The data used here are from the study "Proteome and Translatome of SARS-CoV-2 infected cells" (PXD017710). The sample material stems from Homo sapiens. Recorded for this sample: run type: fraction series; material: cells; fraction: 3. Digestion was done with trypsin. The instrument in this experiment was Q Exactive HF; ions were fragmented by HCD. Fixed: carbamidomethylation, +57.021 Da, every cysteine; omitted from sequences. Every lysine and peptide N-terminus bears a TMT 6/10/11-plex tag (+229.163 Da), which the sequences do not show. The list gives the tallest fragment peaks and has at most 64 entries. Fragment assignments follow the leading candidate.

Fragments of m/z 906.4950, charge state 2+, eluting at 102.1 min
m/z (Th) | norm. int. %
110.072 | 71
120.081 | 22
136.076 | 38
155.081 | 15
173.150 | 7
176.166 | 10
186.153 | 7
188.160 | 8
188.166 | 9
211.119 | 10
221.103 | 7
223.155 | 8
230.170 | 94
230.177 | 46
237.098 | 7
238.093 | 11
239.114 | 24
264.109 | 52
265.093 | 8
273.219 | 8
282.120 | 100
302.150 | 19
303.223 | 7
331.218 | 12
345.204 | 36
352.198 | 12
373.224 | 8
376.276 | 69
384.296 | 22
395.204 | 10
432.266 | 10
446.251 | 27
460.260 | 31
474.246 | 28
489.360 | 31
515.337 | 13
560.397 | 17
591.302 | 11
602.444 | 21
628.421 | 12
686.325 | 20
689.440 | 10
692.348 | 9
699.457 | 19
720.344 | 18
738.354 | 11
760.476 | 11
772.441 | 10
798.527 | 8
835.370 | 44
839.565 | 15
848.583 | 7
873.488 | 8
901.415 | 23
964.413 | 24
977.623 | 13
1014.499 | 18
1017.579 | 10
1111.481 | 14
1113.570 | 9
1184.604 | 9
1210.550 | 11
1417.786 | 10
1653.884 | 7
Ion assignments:
376.276 → y1
489.360 → y2
602.444 → y3
848.583 → y5
977.623 → y6
331.218 → b1
460.260 → b2
591.302 → b3
720.344 → b4
835.370 → b5
964.413 → b6
1111.481 → b7
1210.550 → b8
303.223 → a1
432.266 → a2
692.348 → a4
120.081 → Imm-F
230.170 → tag ion
Peptide candidates: {"TEMEN[Deamidated]EFVLIK": "99%"}
Modifications: deamidation on N5 | Chemical formula: C76[13C]8H136N14[15N]2O25S | Calculated monoisotopic mass: 1810.9792 Da | Mass error: -2.1 ppm | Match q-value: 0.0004